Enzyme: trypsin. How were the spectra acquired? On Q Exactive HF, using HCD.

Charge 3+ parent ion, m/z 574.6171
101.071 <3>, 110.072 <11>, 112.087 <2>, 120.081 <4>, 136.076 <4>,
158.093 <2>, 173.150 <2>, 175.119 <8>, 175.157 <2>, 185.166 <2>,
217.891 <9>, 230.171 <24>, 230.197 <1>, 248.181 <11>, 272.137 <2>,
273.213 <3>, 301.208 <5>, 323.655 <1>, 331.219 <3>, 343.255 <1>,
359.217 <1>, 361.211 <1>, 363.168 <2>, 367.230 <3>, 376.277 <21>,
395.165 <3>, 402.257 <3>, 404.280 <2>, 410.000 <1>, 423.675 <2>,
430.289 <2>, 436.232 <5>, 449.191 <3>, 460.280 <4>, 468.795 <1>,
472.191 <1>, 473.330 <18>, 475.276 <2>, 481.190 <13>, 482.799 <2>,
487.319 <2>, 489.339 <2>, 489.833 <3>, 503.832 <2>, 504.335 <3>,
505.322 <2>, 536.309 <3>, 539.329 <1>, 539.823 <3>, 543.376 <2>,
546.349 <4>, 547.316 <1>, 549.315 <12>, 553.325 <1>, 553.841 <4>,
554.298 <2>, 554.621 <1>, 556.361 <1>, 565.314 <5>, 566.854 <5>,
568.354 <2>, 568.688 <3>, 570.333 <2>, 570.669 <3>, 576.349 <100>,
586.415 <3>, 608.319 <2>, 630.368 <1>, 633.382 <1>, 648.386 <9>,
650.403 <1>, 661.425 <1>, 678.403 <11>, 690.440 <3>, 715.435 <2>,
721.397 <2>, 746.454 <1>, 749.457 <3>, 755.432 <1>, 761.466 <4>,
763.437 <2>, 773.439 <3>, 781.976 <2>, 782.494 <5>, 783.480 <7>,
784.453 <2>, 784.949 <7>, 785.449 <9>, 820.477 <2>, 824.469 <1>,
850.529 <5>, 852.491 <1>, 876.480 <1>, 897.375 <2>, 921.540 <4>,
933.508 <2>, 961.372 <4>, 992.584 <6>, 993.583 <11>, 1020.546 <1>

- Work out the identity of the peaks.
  [(110.072, "imm. H"), (112.087, "imm. R-NH3"), (120.081, "imm. F"), (158.093, "y1-NH3"), (175.119, "y1"), (230.171, "whole tag"), (272.137, "y2-NH3"), (367.230, "b1"), (395.165, "b4(2+)"), (423.675, "b5(2+)"), (436.232, "y3"), (481.190, "b6(2+)"), (549.315, "y4"), (648.386, "y5"), (761.466, "y6"), (897.375, "b6-CH4SO"), (933.508, "y8"), (961.372, "b6")]

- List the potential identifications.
  #1 [+229.1629]-HM[+15.9949]C[+57.0215]DGDIVIFNR	0.99